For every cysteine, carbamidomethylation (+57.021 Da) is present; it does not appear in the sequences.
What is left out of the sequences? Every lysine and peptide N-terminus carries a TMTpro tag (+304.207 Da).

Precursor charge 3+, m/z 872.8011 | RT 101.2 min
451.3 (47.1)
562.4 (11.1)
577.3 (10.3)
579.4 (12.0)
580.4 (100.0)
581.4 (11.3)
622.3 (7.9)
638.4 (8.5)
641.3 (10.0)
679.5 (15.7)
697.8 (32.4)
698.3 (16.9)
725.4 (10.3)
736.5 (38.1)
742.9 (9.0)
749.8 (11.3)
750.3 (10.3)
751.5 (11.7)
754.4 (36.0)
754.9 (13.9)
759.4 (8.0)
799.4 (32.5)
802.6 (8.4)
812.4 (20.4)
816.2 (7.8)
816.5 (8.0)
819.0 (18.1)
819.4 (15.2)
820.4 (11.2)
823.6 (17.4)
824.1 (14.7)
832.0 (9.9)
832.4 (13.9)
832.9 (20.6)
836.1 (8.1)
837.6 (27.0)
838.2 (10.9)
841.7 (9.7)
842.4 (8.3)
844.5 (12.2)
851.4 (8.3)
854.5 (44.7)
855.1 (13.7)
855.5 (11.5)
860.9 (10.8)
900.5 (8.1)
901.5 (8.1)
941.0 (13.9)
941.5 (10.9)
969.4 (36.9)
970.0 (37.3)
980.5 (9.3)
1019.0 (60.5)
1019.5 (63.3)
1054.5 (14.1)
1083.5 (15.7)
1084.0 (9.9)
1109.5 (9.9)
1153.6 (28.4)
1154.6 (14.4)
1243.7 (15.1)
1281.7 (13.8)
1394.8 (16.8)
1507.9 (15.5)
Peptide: GISYDDVVQLLEDEGVEK
How sure: 0.99
Other possibilities: none close
Modified residues: only the fixed ones; Formula: C103[13C]14H188N22[15N]4O40; Error: -0.5 ppm; Protein: Transaldolase (tal, A0A291Q5R4); Protein positions: 331-348; Termini: one end was not made by the enzyme
Annotation:
y1	451.3
b3	562.4
y2	580.4
y2 M+1	581.4
b9^2	641.3
y3	679.5
b10^2	697.8
b4	725.4
y4	736.5
b11^2	754.4
a5	812.4
b12^2	819.0
b14^2	941.0
b15^2	970.0
y6	980.5
b16^2	1019.5
b7	1054.5
b17^2	1083.5
y7	1109.5
b8	1153.6
b8 M+1	1154.6
b9	1281.7
b10	1394.8
b11	1507.9

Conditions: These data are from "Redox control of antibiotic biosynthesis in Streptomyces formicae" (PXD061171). The analysed material came from Streptomyces formicae. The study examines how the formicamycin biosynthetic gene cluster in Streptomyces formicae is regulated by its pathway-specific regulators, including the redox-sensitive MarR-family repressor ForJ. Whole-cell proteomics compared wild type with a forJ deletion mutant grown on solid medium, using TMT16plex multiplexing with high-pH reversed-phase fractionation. Sample conditions: material: whole-cell biomass; medium: SFM agar; time: 5 days growth. Enzyme used for proteolysis: trypsin. Acquired on Orbitrap Eclipse with CID. Expect fragment mass errors of up to 0.5 m/z.